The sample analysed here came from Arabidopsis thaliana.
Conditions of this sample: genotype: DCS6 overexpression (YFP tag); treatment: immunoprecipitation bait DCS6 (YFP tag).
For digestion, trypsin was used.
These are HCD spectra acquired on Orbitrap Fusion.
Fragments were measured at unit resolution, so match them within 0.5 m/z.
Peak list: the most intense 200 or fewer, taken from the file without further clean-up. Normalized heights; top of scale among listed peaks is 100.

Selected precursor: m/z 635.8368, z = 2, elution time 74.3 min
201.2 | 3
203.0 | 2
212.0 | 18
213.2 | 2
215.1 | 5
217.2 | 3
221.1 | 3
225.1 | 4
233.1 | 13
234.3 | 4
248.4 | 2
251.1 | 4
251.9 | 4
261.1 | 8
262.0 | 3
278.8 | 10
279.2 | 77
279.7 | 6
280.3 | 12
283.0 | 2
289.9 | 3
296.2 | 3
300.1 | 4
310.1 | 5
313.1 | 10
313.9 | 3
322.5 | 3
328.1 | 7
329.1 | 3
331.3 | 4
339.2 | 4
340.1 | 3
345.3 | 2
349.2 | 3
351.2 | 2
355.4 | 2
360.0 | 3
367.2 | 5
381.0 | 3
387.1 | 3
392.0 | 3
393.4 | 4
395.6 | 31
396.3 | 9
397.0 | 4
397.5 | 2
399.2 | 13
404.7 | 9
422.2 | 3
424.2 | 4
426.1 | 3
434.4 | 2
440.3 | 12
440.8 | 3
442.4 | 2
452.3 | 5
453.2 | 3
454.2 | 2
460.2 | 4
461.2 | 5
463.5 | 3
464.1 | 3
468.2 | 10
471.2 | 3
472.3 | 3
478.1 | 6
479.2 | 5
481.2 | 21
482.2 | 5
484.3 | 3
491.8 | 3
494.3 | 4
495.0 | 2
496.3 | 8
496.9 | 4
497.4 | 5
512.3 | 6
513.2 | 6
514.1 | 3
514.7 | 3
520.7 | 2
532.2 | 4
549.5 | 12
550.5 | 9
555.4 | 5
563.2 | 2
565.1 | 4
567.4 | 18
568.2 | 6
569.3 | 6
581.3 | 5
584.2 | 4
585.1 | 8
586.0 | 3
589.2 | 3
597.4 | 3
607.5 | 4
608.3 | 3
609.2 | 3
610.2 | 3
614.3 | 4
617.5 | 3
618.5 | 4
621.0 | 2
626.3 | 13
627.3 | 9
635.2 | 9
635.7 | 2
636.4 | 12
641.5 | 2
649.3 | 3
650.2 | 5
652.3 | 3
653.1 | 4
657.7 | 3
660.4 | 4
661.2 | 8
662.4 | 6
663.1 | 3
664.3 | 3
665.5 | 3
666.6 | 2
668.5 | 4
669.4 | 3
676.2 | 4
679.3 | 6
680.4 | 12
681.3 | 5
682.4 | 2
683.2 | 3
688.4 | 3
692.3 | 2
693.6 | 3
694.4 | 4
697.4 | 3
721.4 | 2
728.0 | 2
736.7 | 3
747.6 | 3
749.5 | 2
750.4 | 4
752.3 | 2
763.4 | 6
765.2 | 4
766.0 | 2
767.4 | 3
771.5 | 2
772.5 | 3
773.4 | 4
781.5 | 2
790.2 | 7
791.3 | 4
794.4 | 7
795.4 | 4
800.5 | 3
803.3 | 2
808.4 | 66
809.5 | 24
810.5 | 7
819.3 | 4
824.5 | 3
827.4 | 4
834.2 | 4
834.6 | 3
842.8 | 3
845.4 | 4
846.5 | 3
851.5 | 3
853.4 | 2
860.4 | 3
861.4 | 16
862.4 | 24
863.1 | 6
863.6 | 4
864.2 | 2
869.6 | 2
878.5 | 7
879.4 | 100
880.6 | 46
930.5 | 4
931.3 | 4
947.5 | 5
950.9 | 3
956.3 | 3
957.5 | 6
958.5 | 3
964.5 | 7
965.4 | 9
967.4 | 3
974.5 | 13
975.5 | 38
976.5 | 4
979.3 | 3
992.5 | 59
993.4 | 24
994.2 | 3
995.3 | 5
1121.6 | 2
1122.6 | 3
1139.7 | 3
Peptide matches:
- NPTPAPTEALFL [near certain]
Mods: none; Theoretical neutral mass: 1269.6605 Da; Mass error: -1.1 ppm; Explained intensity: 40%; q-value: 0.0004; Measured neutral mass: 1269.659 Da; Peptide ends: one end was not made by the enzyme; Order not fixed by the main ion series: N1-P2, P6-T7, F11-L12
Annotated peaks:
279.2: y2
861.4: y8
212.0: b2
313.1: b3
481.2: b5
679.3: b7
808.4: b8
879.4: b9
992.5: b10
772.5: y7-H2O
862.4: b9-NH3
974.5: b10-H2O
975.5: b10-NH3
1121.6: b11-H2O
482.2: b5 M+1
809.5: b8 M+1
880.6: b9 M+1
976.5: b10-NH3 M+1
993.4: b10 M+1